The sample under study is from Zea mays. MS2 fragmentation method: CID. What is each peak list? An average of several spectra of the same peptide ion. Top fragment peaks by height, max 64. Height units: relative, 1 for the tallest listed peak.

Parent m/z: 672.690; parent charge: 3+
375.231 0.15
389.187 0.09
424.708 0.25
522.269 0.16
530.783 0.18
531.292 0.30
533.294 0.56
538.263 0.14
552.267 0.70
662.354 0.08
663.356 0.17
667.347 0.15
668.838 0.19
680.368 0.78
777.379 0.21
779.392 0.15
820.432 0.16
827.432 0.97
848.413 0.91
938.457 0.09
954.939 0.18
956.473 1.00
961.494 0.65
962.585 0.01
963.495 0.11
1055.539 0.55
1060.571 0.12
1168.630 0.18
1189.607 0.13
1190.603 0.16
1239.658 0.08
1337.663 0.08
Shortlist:
1. THAIEPQALVEFFGTLSR 99%
Modifications: none; Molecular formula: C92H142N24O27; Calculated mass: 2015.0476 Da; Share of listed intensity explained: 87%; Backbone bonds with an ion: 9 of 17
Peaks accounted for: 375.231 (y3) | 389.187 (b7^2) | 424.708 (b8^2) | 522.269 (b10-17^2) | 530.783 (b10^2) | 533.294 (y5) | 552.267 (b5) | 662.354 (y6-18) | 668.838 (b12^2) | 680.368 (y6) | 777.379 (b7) | 820.432 (a8) | 827.432 (y7) | 848.413 (b8) | 938.457 (y8-18) | 956.473 (y8) | 961.494 (b9) | 1055.539 (y9) | 1060.571 (b10) | 1168.630 (y10) | 1189.607 (b11) | 1190.603 (b11 13C) | 1239.658 (y11)